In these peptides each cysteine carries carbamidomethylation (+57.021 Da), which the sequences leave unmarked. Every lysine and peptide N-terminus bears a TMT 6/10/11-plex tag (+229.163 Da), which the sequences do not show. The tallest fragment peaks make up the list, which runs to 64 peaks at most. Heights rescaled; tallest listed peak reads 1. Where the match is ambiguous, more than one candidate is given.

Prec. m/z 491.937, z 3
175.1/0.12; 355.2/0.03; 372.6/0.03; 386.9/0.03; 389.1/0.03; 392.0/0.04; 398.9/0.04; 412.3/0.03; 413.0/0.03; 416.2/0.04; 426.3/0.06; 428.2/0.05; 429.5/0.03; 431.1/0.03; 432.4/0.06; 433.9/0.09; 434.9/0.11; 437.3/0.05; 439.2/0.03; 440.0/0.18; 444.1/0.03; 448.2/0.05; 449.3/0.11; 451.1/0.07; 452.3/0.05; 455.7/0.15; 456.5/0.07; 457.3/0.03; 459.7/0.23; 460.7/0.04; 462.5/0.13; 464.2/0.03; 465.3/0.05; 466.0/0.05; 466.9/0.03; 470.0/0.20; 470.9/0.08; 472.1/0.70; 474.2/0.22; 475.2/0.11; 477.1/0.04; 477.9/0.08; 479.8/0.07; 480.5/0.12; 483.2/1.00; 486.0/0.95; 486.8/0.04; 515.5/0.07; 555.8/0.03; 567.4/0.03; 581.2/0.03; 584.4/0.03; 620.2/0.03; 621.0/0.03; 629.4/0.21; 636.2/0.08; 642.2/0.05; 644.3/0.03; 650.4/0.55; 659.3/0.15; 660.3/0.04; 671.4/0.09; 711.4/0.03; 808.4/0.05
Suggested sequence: REQEEELRR, probable
Chemical formula: C57[13C]4H105N20[15N]O21; Calculated mass: 1472.7898 Da; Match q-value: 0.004; Source protein: Hepatoma-derived growth factor-related protein 2 (HDGFL2, Q7Z4V5); Residues: 333-341; Measured neutral mass: 1472.789 Da; Order not fixed by the main ion series: R1-E2, E4-R8
Peaks accounted for: 175.1: y1, 416.2: y6(2+), 480.5: y7(2+), 486.0: p-18(3+), 650.4: b8(2+)

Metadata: The analysed material came from Homo sapiens. Experimental condition: fraction: 2. Proteins were cut into peptides with trypsin. Spectra were recorded on Orbitrap Fusion Lumos using CID fragmentation. Fragment m/z values are accurate only to about 0.5.